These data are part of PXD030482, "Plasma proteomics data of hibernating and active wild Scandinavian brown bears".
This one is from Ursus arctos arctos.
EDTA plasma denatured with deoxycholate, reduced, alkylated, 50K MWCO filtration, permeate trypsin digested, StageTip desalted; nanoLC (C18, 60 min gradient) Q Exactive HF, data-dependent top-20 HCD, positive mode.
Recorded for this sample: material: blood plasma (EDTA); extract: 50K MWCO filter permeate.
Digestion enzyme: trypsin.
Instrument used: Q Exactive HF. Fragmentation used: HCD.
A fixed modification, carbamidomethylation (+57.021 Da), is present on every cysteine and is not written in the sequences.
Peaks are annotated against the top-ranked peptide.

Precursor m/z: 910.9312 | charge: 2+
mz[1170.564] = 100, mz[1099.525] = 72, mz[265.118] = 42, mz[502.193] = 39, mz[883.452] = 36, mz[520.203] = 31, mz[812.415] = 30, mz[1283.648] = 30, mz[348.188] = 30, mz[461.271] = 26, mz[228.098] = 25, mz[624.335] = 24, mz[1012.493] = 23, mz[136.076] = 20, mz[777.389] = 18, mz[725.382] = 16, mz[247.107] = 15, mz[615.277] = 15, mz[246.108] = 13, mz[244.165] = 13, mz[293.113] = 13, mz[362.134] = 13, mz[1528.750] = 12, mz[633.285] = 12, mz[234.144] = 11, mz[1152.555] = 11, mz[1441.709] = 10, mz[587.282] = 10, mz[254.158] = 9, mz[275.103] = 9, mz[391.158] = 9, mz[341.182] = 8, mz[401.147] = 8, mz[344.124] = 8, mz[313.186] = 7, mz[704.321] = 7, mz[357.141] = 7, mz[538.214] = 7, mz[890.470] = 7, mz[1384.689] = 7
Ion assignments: immonium Y at 136.076 | SGT-H2O internal at 228.098 | y2 at 234.144 | SGT internal at 246.108 | a2 at 265.118 | b2-H2O at 275.103 | b2 at 293.113 | y3 at 348.188 | b3-H2O at 362.134 | y4 at 461.271 | b5-H2O at 520.203 | b5 at 538.214 | y5 at 624.335 | b6-H2O at 633.285 | b7-H2O at 704.321 | y6 at 725.382 | y7 at 812.415 | y8 at 883.452 | y9 at 1012.493 | y10 at 1099.525 | y11-H2O at 1152.555 | y11 at 1170.564 | y12 at 1283.648 | y13 at 1384.689 | y14 at 1441.709 | y15 at 1528.750
Best candidate: EYSGTIASEASTYLNSK
Estimated confidence: 99%
Other candidates: none
PTMs: none
Chemical formula: C78H121N19O31
Calculated mass: 1819.8476 Da
Mass error: +0.1 ppm
Cleavages seen: 14 of 16
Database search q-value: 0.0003